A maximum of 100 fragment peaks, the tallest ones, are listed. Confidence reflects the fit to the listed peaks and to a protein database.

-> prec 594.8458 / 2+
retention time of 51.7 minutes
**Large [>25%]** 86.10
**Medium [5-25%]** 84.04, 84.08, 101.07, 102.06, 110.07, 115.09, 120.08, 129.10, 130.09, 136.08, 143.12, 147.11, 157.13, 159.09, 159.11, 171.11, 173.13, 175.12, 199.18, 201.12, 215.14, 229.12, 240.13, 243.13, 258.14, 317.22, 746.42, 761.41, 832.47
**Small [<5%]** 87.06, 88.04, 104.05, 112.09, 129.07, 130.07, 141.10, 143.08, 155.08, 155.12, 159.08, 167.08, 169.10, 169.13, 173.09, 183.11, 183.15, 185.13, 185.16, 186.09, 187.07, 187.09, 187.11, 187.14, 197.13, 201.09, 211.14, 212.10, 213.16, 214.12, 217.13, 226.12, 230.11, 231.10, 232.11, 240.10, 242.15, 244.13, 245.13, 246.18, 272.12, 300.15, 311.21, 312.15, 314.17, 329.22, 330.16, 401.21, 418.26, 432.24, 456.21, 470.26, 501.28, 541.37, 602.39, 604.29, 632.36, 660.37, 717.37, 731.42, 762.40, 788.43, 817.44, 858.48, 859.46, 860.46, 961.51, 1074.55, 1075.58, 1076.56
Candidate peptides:
1) IGSVTEAITAVK (99%)
Modified residues: none; Molecular formula: C52H93N13O18; Monoisotopic mass: 1187.6762 Da; Precursor mass error: +0.8 ppm; Explained intensity: 44%; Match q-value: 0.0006; Protein match: phosphopyruvate hydratase (PANT1444_LOCUS16980, A0A7S0F5S4); Residues: 420-431; Taxon: Phaeocystis antarctica; Order not fixed by the main ion series: I1-G2, T5-E6, A7-I8
Identified fragments: {"y1": 147.11, "y2": 246.18, "y3": 317.22, "y4": 418.26, "y6": 602.39, "y8": 832.47, "b2": 171.11, "b3": 258.14, "y1-18": 129.10, "y1-17": 130.09, "y10-17^2": 501.28, "b3-18": 240.13, "a2": 143.12, "internal-VTE-18": 312.15, "internal-EAI": 314.17, "internal-VTE": 330.16, "immonium E-18": 84.04, "immonium K-17": 84.08, "immonium L/I": 86.10, "immonium E": 102.06}

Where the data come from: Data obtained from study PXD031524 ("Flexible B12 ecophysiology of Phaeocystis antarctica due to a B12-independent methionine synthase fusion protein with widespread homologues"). This sample is of Phaeocystis antarctica origin. Proteins were proteolysed with trypsin. Measured on Q Exactive.